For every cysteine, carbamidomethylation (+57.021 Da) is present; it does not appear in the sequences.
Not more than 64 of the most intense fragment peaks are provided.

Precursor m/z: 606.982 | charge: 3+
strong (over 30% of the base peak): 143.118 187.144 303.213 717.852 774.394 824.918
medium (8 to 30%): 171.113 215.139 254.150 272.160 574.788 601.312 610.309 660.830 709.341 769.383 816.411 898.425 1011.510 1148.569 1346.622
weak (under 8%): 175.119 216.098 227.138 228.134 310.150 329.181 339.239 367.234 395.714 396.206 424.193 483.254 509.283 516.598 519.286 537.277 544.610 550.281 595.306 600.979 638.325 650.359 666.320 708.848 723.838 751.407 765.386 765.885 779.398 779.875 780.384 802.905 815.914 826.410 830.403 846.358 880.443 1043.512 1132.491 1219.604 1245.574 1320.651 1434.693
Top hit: GITINTAHIEYSTDKR (prob. 99%)
Modifications: none
Elemental formula: C78H127N23O27
Share of listed intensity explained: 89%
Backbone bonds with an ion: 12 of 15
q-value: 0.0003
Observed mass: 1817.924 Da
Order taken from the database: G1-I2, Y11-S12, T13-D14
Ion assignments: 175.119 (y1), 303.213 (y2), 519.286 (y4), 769.383 (y6), 898.425 (y7), 1011.510 (y8), 1148.569 (y9), 574.788 (y9^2), 1219.604 (y10), 610.309 (y10^2), 1320.651 (y11), 660.830 (y11^2), 1434.693 (y12), 717.852 (y12^2), 774.394 (y13^2), 516.598 (y13^3), 824.918 (y14^2), 550.281 (y14^3), 171.113 (b2), 272.160 (b3), 708.848 (y12-H2O^2), 709.341 (y12-NH3^2), 765.386 (y13-H2O^2), 765.885 (y13-NH3^2), 815.914 (y14-H2O^2), 816.411 (y14-NH3^2), 254.150 (b3-H2O), 367.234 (b4-H2O), 395.714 (b8-H2O^2), 396.206 (b8-NH3^2), 143.118 (a2), 600.979 (parent-H2O^3), 601.312 (parent-NH3^3), 187.144 (int IT-CO), 215.139 (int IT), 216.098 (int NT), 228.134 (int IN), 310.150 (int TAH), 329.181 (int TIN), 424.193 (int NTAH)

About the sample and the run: Proteins were subjected to digestion with trypsin. Instrument used: LTQ Orbitrap Elite. Fragmentation used: HCD.